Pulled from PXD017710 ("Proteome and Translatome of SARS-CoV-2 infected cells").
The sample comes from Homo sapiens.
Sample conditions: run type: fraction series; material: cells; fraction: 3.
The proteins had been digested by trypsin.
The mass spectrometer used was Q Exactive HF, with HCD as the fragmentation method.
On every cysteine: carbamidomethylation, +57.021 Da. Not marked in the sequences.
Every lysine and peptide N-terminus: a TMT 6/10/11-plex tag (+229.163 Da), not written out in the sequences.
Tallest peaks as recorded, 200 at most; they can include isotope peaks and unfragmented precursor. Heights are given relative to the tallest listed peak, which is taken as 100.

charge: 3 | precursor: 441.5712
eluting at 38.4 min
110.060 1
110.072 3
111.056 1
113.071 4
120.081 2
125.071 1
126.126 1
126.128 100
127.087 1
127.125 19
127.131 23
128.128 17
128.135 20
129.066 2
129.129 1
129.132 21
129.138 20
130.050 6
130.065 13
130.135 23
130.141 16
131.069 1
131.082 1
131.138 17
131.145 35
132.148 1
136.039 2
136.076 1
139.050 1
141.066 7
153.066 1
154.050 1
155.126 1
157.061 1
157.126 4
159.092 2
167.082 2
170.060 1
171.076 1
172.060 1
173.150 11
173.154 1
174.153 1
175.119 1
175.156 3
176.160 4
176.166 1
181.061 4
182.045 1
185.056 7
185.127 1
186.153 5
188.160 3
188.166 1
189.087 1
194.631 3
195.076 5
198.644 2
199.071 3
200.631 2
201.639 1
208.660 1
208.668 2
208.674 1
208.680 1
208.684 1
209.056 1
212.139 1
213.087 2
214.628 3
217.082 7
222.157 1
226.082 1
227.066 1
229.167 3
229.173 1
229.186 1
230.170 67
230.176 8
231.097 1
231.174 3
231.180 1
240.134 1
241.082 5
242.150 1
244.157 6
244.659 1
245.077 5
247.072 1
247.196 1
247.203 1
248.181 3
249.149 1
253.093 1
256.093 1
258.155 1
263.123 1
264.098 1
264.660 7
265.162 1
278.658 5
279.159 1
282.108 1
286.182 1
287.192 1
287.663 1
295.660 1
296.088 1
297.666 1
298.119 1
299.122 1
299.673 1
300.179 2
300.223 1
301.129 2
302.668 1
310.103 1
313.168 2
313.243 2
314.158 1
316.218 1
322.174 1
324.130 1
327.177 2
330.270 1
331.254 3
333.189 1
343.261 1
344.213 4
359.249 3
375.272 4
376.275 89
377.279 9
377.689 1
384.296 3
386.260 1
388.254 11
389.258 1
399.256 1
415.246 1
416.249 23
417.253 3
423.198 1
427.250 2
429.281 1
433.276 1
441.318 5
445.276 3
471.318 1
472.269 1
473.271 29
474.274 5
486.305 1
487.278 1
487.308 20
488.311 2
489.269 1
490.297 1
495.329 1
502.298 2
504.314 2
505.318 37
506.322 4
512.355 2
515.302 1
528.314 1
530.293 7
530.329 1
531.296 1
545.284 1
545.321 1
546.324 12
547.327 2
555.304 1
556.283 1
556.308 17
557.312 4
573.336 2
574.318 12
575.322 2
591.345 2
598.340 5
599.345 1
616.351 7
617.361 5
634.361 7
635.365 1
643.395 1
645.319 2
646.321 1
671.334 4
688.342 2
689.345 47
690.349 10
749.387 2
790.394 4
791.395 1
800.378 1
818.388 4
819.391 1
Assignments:
y1+: 376.275
y2+: 505.318
y3+: 634.361
y4+: 749.387
b1+: 416.249
b2+: 473.271
b3+: 574.318
b4+: 689.345
b5+: 818.388
y1-NH3+: 359.249
y2-H2O+: 487.308
y2-H2O++: 244.157
y3-H2O+: 616.351
b3-H2O+: 556.308
b4-H2O+: 671.334
b5-H2O+: 800.378
a1+: 388.254
a2+: 445.276
a3+: 546.324
a5+: 790.394
internal TD-CO: 189.087
internal TD-H2O: 199.071
internal TD: 217.082
internal DE-H2O: 227.066
internal DE: 245.077
imm(W): 159.092
cleaved tag: 230.170
reporter ion: 126.126
reporter ion: 126.128
reporter ion: 127.125
reporter ion: 127.131
reporter ion: 128.128
reporter ion: 128.135
reporter ion: 129.129
reporter ion: 129.132
reporter ion: 129.138
reporter ion: 130.135
reporter ion: 130.141
reporter ion: 131.138
reporter ion: 131.145
reporter ion M+1: 132.148
cleaved tag M+1: 231.174
y2-H2O++ M+1: 244.659
y1+ M+1: 377.279
a1+ M+1: 389.258
b1+ M+1: 417.253
b2+ M+1: 474.274
y2-H2O+ M+1: 488.311
y2+ M+1: 506.322
a3+ M+1: 547.327
b3-H2O+ M+1: 557.312
b3+ M+1: 575.322
y3+ M+1: 635.365
b4+ M+1: 690.349
a5+ M+1: 791.395
b5+ M+1: 819.391
Match: WGTDEEK
Match probability: 99%
Source protein: Annexin A5 (ANXA5, P08758); Position in protein: 187-193; Organism: Homo sapiens; Measured neutral mass: 1321.692 Da; Stretches of unproven order: none